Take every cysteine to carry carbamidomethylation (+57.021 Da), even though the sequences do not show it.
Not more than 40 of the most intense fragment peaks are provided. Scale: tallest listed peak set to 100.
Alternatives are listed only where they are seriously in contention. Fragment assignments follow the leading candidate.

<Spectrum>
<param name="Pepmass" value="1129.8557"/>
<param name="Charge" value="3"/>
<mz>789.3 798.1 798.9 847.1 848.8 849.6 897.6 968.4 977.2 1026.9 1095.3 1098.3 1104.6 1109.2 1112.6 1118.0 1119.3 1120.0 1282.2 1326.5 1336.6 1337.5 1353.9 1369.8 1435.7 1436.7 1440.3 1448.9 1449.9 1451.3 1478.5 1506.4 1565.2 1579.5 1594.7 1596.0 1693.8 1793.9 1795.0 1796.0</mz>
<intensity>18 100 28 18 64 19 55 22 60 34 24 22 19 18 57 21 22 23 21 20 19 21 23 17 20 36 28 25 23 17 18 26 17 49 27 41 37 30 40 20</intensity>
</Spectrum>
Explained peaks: 798.1: y14(2+); 847.1: b16(2+); 848.8: y15(2+); 897.6: b17(2+); 977.2: y18(2+); 1026.9: y19(2+); 1120.0: y20(2+); 1336.6: b12; 1435.7: b13; 1448.9: b27(2+); 1594.7: y14; 1793.9: b17; 1795.0: b17+i
Putative IDs:
#1 ADDSGFQSN(+0.98)NLWVGSLTPETTESDLTELFGR | 20%
#2 ADDSGFQSNN(+0.98)LWVGSLTPETTESDLTELFGR | 20%
#3 ADDSGFQ(+0.98)SNNLWVGSLTPETTESDLTELFGR | 15%
Too few site-determining ions to place the modification firmly.
Precursor neutral mass: 3386.545 Da

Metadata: The sample derives from Arabidopsis thaliana. Protease: trypsin. Instrument used: LTQ Orbitrap Velos. Fragments were measured at unit resolution, so match them within 0.5 m/z.